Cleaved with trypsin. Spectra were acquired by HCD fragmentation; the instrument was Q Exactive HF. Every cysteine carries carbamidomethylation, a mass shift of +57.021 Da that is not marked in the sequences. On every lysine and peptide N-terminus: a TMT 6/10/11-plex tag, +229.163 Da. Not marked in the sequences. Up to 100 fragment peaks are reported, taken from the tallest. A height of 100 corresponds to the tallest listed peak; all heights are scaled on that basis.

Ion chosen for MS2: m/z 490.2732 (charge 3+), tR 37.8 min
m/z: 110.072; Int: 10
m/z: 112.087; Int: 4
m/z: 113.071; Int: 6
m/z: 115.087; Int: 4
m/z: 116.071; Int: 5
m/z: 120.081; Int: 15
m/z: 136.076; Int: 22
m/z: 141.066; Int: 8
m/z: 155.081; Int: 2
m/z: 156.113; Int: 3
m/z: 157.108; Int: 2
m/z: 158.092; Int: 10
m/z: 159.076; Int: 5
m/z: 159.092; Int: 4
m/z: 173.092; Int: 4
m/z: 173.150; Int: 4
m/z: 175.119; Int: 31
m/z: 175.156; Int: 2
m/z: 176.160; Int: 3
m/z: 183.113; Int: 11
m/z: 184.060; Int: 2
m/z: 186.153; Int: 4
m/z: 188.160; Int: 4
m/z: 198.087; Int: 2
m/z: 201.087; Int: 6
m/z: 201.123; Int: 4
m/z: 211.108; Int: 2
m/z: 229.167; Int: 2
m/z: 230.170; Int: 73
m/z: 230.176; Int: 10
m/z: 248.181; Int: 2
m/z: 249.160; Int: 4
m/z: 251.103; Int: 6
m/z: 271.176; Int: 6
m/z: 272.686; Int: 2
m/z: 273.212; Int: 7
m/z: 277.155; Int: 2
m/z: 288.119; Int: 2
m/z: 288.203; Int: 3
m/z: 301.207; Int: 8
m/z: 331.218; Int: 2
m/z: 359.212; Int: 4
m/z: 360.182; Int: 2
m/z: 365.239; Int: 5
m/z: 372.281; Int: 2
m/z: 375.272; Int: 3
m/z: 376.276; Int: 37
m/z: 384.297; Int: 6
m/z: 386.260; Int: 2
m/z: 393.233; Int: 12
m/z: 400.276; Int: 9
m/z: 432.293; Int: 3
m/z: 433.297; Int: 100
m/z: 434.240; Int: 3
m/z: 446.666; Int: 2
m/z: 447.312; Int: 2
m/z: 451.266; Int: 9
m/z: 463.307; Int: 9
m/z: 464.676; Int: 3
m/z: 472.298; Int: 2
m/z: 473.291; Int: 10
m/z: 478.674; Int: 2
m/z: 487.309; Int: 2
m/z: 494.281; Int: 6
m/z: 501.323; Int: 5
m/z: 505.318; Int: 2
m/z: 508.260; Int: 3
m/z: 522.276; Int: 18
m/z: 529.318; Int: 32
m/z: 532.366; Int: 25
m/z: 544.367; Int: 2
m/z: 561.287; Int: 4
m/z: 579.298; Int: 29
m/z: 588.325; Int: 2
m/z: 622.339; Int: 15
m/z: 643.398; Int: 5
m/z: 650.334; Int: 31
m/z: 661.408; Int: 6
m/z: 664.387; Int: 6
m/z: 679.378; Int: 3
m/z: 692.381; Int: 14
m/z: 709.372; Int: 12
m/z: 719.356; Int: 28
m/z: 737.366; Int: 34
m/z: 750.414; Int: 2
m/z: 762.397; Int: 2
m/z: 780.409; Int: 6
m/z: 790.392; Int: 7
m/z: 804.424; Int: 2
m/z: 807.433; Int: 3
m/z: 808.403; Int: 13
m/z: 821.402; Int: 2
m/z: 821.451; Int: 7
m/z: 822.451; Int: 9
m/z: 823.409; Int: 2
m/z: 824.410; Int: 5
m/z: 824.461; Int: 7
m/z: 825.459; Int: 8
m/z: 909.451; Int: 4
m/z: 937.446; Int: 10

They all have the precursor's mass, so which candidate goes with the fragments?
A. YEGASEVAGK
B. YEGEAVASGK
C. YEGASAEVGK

Best fit: C

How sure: 99%
Interpreted peaks:
- y2, 433.297
- cleaved tag, 230.170
- y1, 376.276
- b5, 737.366
- b4, 650.334
- b3, 579.298
- b5-H2O, 719.356
- y3, 532.366
- imm Y, 136.076
- b2, 522.276
- a4, 622.339
- b6, 808.403
- b1, 393.233
- a5, 709.372
- b7, 937.446
- int AS-H2O, 141.066
- b6-H2O, 790.392
- a6, 780.409
- y4, 661.408
- a2, 494.281
- int AE, 201.087
- a1, 365.239
- y4-H2O, 643.398
- int AS, 159.076
- a7, 909.451
- b3-H2O, 561.287
- int AE-CO, 173.092
- int SAE, 288.119